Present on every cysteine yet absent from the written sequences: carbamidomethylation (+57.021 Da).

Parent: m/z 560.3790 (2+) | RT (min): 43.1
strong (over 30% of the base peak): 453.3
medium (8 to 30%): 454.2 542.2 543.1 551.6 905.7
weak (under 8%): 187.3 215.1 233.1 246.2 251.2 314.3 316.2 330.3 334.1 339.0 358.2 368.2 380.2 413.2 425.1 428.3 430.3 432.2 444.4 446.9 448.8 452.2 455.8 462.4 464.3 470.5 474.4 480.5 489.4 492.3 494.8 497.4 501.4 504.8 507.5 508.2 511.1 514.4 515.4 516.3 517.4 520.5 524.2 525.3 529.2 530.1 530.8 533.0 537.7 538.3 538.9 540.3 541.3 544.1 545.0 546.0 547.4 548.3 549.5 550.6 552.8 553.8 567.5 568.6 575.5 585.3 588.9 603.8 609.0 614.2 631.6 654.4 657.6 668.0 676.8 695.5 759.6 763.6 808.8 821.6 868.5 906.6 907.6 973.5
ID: TLPLKPLPLK (confident)
Modified residues: none
Mass error: +0.7 ppm
Backbone bonds with an ion: 2 of 9
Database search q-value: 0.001
Protein match: Anaerobic glycerol-3-phosphate dehydrogenase subunit C (glpC, P0A997)
Neutral mass: 1118.743 Da
Residues whose order the peaks leave open: T1-L2, P3-K5, P6-K10
Identified fragments: {"a2": 187.3, "y8++": 453.3, "a5": 525.3, "parent-H2O++": 551.6, "y5": 567.5, "y8": 905.7}

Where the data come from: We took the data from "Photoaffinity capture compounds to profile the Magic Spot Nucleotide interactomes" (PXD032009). Species in the dataset: Escherichia coli and Salmonella enterica subsp. enterica serovar Typhimurium. Digestion: trypsin. MS2 resolution: low (0.5 m/z tolerance).